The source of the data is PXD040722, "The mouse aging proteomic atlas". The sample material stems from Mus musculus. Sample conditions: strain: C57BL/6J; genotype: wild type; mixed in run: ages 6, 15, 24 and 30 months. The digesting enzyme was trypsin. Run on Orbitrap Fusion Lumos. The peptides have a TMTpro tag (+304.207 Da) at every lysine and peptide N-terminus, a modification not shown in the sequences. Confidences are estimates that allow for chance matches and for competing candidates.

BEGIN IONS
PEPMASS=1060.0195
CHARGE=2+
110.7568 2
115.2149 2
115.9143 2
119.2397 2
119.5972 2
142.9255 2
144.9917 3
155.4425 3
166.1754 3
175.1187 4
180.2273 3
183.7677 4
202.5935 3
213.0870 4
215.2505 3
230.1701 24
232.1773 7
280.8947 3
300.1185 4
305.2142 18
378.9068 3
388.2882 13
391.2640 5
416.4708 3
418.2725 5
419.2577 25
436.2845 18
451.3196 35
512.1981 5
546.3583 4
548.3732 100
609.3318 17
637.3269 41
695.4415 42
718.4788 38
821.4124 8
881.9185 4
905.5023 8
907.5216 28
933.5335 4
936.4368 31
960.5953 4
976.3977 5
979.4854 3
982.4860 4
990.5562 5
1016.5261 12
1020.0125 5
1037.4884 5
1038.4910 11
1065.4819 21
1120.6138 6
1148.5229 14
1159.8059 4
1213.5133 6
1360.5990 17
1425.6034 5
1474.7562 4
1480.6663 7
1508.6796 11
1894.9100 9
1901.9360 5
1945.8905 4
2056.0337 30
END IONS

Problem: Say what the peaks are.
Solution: 548.3732: y2; 695.4415: y3; 637.3269: b2; 451.3196: y1; 936.4368: b5; 907.5216: y5; 419.2577: b1; 1065.4819: b6; 305.2142: tag ion; 609.3318: a2; 1360.5990: b9-64; 1148.5229: b7-64; 821.4124: b4; 1037.4884: a6; 391.2640: a1; 990.5562: y6-64; 213.0870: PD internal; 300.1185: PSD internal

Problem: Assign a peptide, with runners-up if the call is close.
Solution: {"NW(diox)PSDEM(ox)PDFPK": "90%"}

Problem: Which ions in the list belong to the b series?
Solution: b1, b2, b4, b5 and b6.

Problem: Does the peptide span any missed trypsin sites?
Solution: No.